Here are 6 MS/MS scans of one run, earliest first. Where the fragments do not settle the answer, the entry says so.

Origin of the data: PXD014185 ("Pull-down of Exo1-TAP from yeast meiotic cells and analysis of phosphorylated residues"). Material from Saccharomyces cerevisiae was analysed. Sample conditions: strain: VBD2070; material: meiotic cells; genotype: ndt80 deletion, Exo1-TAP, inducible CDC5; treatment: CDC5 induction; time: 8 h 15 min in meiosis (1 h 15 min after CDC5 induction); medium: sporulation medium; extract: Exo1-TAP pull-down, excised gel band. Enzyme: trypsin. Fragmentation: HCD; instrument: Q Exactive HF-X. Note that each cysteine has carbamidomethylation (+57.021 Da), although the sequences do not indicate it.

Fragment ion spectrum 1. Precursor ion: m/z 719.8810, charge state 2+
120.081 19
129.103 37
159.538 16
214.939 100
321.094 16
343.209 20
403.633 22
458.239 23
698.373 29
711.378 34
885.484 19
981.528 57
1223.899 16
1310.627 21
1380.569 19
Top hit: KTNNPSVAFHAPR [90%]
Assigned peaks:
  343.209 y_3
  698.373 y_6
  981.528 y_9
  458.239 b_4
  711.378 parent-NH3(2+)
  120.081 imm F

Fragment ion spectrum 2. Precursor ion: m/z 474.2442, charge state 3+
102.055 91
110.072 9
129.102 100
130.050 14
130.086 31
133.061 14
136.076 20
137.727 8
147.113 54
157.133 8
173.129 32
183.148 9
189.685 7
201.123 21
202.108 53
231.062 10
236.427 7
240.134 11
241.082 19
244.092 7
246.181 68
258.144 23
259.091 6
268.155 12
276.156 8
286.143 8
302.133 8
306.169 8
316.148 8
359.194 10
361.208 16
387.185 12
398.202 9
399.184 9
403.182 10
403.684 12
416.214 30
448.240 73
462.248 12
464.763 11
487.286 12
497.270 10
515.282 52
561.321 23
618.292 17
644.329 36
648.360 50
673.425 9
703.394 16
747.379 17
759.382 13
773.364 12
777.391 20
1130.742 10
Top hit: KETGVEESLSDVK [99%]
Assigned peaks:
  147.113 y_1
  246.181 y_2
  361.208 y_3
  448.240 y_4
  561.321 y_5
  648.360 y_6
  777.391 y_7
  258.144 b_2
  359.194 b_3
  416.214 b_4
  515.282 b_5
  644.329 b_6
  773.364 b_7
  387.185 b_7(2+)
  129.102 y_1-H2O
  130.086 y_1-NH3
  759.382 y_7-H2O
  240.134 b_2-H2O
  398.202 b_4-H2O
  399.184 b_4-NH3
  497.270 b_5-H2O
  487.286 a_5
  173.129 int. SL-CO
  201.123 int. SL
  241.082 int. EE-H2O
  259.091 int. EE
  302.133 int. SDV
  316.148 int. LSD
  403.182 int. SLSD
  102.055 imm E

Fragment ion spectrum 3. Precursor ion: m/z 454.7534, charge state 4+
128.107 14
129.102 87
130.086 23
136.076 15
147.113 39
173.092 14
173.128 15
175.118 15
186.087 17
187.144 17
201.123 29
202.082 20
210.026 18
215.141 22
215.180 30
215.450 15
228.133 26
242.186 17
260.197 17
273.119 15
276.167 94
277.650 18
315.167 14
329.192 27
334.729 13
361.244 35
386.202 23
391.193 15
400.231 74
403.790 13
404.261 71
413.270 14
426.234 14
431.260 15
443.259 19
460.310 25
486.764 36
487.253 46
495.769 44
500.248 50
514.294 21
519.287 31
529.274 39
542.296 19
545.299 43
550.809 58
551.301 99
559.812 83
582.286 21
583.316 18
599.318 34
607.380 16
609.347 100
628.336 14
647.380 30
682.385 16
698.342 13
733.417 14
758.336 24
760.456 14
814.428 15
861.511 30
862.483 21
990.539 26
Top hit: no confident match
Several fragments fit a peptide of similar m/z: RTAAENDFVTLK, 3+, precursor 455.58. Ions: y_1 147.113, y_2 260.197, b_3 329.192, y_3 361.244, b_4 400.231, y_4 460.310, b_5 529.274, y_5 607.380

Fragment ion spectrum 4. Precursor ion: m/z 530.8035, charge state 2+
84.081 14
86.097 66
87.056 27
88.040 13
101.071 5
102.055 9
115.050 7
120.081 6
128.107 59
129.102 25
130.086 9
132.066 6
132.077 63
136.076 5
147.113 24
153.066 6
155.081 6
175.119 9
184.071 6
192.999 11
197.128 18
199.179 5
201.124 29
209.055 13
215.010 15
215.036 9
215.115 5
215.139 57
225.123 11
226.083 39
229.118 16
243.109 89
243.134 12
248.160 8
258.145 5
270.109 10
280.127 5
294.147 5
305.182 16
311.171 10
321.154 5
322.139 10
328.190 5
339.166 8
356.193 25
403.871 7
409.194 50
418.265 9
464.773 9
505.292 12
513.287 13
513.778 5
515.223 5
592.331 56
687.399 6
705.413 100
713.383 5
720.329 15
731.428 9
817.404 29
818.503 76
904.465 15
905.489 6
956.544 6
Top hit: NQIISSLGTK [99%]
Assigned peaks:
  147.113 y_1
  248.160 y_2
  305.182 y_3
  418.265 y_4
  505.292 y_5
  592.331 y_6
  705.413 y_7
  818.503 y_8
  243.109 b_2
  356.193 b_3
  129.102 y_1-H2O
  130.086 y_1-NH3
  687.399 y_7-H2O
  464.773 y_9-H2O(2+)
  226.083 b_2-NH3
  339.166 b_3-NH3
  87.056 a_1
  215.115 a_2
  201.124 int. IS
  258.145 int. SLG
  84.081 imm K-NH3
  86.097 imm L/I
  101.071 imm Q

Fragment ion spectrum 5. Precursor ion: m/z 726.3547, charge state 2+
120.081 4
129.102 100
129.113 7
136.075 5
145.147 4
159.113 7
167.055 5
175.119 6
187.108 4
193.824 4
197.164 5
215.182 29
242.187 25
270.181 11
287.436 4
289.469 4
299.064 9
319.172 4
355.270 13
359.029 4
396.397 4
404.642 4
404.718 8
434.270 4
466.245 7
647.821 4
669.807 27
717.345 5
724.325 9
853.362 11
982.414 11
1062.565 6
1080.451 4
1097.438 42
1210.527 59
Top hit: LKIDEEEEFGSR [99%]
Assigned peaks:
  175.119 y_1
  319.172 y_3
  466.245 y_4
  724.325 y_6
  853.362 y_7
  982.414 y_8
  1097.438 y_9
  1210.527 y_10
  669.807 y_11(2+)
  242.187 b_2
  355.270 b_3
  717.345 parent-H2O(2+)
  120.081 imm F
  129.113 imm R

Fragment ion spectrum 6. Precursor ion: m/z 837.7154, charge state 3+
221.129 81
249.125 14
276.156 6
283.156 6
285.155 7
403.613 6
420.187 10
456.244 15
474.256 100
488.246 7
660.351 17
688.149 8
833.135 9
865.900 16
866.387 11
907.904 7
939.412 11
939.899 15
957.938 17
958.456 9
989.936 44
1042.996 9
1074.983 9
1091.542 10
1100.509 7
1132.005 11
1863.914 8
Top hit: TFNGLTM[Oxidation]SADNDHSSSAVSVPTEK [90%]
Assigned peaks:
  276.156 y_2
  474.256 y_4
  660.351 y_6
  1091.542 y_11
  865.900 y_17(2+)
  989.936 y_19(2+)
  1074.983 y_21(2+)
  1132.005 y_22(2+)
  249.125 b_2
  420.187 b_4
  939.412 b_9
  456.244 y_4-H2O
  957.938 y_19-CH4SO(2+)
  1042.996 y_21-CH4SO(2+)
  221.129 a_2
  285.155 int. NGL